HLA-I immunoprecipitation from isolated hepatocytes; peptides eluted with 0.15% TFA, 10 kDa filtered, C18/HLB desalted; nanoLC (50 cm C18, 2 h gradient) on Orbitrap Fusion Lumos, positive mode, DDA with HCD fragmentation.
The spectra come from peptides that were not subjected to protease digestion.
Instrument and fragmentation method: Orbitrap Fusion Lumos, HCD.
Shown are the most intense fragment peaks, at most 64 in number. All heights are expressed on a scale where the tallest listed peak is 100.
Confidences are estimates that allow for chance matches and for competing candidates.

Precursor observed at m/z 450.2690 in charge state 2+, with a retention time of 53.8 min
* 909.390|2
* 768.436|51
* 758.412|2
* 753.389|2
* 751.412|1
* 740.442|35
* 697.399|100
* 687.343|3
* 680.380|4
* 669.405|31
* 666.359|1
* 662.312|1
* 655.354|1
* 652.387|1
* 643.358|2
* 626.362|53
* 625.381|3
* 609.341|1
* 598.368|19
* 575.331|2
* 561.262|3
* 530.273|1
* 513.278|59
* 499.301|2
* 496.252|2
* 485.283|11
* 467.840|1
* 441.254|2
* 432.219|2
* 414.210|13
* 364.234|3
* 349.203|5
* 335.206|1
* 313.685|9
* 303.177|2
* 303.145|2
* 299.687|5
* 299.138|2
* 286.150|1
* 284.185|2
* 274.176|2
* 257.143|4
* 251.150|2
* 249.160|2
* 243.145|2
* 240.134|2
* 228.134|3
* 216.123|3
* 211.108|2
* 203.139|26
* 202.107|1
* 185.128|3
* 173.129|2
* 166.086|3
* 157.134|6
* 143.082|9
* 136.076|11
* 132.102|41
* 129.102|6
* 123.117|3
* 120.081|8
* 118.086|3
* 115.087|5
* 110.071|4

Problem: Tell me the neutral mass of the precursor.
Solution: A neutral mass of 898.523 Da follows from (m/z − 1.00728) × 2.

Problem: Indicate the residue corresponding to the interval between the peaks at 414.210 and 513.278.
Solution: Difference 99.068, in line with valine (V) (residue mass 99.068).

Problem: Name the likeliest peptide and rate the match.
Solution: REQVIAAL
ID confidence: fairly high, 95%

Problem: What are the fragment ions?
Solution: 115.087 is int AA-CO, 132.102 is y1, 143.082 is int AA, 185.128 is y2-H2O, 203.139 is y2, 228.134 is int QV, 257.143 is b4^2, 274.176 is y3, 286.150 is b2, 313.685 is b5^2, 349.203 is b6^2, 414.210 is b3, 485.283 is a4, 496.252 is b4-NH3, 513.278 is b4, 598.368 is a5, 609.341 is b5-NH3, 626.362 is b5, 669.405 is a6, 697.399 is b6, 740.442 is a7, 751.412 is b7-NH3, 768.436 is b7